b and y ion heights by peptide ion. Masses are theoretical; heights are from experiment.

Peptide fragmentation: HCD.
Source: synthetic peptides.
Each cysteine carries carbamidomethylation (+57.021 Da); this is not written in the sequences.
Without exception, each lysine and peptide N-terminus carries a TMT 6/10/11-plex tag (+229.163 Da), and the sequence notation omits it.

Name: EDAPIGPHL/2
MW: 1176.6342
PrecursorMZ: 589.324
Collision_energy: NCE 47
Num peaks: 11
269.161 28 y2
359.213 12 b1
366.214 6 y3
423.235 5 y4
474.240 78 b2
536.319 1 y5
545.277 100 b3
633.372 1 y6
642.330 22 b4
755.414 10 b5
812.435 18 b6

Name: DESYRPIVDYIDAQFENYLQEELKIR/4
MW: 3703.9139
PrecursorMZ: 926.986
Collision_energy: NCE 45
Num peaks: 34
175.119 21 y1
288.203 4 y2
323.234 2 y3++
345.197 16 b1
379.776 5 y4++
440.722 6 b5++
444.297 4 y5++
474.240 12 b2
545.790 5 b7++
561.272 20 b3
572.848 2 y7++
595.324 5 b8++
629.390 4 y8++
645.461 5 y3
652.838 100 b9++
724.335 9 b4
734.370 34 b10++
758.545 8 y4
790.912 10 b11++
839.434 5 y18+++
848.425 89 b12++
880.436 3 b5
883.944 18 b13++
887.588 9 y5
947.973 28 b14++
1016.630 11 y6
1086.028 3 b16++
1143.050 3 b17++
1144.689 14 y7
1257.773 12 y8
1304.668 12 b9
1420.836 5 y9
1467.732 3 b10
1695.843 5 b12

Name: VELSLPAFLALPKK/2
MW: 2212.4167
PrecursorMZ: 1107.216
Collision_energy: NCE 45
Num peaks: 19
329.239 41 b1
376.276 24 y1
458.281 100 b2
571.365 53 b3
658.397 81 b4
673.452 12 y8++
733.534 7 y2
771.481 26 b5
830.586 64 y3
868.534 3 b6
939.571 9 b7
943.670 9 y4
1014.708 6 y5
1086.640 7 b8
1127.792 3 y6
1199.724 3 b9
1270.761 2 b10
1274.860 2 y7
1442.950 2 y9

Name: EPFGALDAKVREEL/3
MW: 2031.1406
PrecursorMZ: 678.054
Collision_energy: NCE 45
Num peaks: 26
132.102 5 y1
359.213 100 b1
456.266 15 b2
501.811 2 y6++
537.329 25 y7++
546.288 7 y4
594.843 3 y8++
603.334 8 b3
645.357 7 y5
651.385 2 y9++
660.355 31 b4
686.904 2 y10++
694.403 7 b9++
715.414 4 y11++
731.393 24 b5
788.948 3 y12++
837.475 11 y13++
844.477 6 b6
959.504 12 b7
1002.615 2 y6
1030.541 3 b8
1073.652 9 y7
1188.679 6 y8
1301.763 2 y9
1429.821 5 y11
1576.890 2 y12

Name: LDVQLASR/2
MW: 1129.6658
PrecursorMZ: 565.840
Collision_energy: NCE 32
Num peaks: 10
175.119 60 y1
343.254 20 b1
458.281 100 b2
557.350 80 b3
673.399 100 y6
685.408 80 b4
788.426 40 y7
798.492 40 b5
869.529 40 b6
956.561 20 b7